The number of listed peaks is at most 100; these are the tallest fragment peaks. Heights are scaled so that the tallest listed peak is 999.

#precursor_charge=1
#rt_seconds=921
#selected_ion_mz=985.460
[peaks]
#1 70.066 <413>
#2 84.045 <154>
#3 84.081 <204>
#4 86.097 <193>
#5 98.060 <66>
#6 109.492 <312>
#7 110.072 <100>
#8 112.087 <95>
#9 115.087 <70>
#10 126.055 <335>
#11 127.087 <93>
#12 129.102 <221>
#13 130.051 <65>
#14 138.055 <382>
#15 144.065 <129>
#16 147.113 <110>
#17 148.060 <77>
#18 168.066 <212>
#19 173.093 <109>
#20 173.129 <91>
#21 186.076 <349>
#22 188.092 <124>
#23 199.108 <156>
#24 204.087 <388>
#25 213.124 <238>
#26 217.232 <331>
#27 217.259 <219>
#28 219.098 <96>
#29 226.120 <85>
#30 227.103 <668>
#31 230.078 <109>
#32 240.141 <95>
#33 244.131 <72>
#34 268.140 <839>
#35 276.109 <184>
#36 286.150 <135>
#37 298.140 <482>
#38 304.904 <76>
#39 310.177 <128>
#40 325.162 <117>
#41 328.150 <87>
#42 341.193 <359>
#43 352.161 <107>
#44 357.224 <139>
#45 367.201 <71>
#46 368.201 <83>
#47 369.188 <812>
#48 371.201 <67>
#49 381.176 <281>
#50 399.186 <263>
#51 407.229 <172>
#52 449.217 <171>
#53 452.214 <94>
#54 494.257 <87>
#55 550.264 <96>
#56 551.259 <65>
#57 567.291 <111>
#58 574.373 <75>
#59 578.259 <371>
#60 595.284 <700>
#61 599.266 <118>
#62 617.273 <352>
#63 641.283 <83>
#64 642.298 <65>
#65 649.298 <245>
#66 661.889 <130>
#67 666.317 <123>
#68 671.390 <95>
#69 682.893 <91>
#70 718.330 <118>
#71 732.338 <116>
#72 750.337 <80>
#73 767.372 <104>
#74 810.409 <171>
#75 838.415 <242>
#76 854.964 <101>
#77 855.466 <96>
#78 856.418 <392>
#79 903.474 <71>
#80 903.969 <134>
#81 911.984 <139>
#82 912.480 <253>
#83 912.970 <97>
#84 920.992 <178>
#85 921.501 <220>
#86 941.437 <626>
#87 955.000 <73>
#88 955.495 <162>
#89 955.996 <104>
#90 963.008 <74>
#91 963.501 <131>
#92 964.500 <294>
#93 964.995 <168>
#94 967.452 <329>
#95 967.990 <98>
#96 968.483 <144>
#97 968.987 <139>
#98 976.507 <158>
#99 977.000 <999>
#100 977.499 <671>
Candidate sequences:
#1 [Gln->pyro-Glu]-QRTPEATAE (0.99)
Mods: cyclisation to pyroglutamate on the N-terminus; Molecular formula: C40H64N12O17; Monoisotopic mass: 984.4512 Da; Share of listed intensity explained: 37%; Bonds covered: 6 of 8; Protein's organism: Hermetia illucens; Precursor neutral mass: 984.453 Da; Residues whose order the peaks leave open: Q1-R2, P4-E5
Fragment ions: 268.14 is b2, 369.19 is b3, 595.28 is b5, 298.14 is int PEA, 70.07 is immonium P, 856.42 is y8-H2O, 578.26 is b5-NH3, 341.19 is a3, 617.27 is y6, 967.45 is precursor-H2O, 399.19 is int TPEA, 649.30 is b6-NH3, 838.42 is b8, 810.41 is a8, 449.22 is b4-NH3, 84.05 is a1, 666.32 is b6, 718.33 is y7, 599.27 is y6-H2O, 567.29 is a5, 767.37 is b7, 219.10 is y2, 240.14 is a2, 112.09 is immonium R-NH3, 328.15 is int TPE, 226.12 is int ATA-H2O, 750.34 is b7-NH3, 148.06 is y1, 244.13 is int ATA, 130.05 is y1-H2O

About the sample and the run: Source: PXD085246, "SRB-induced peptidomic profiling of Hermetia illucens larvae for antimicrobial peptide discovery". The sample was sourced from Hermetia illucens. Conditions of this sample: material: whole larvae; time: fifth-instar larvae, 24 h after challenge; treatment: untreated control; extract: 8 M urea lysate, ultrafiltration filtrate (peptides). Measurement was carried out with no protease digestion. Instrument used: Q Exactive HF-X. Fragmentation used: HCD.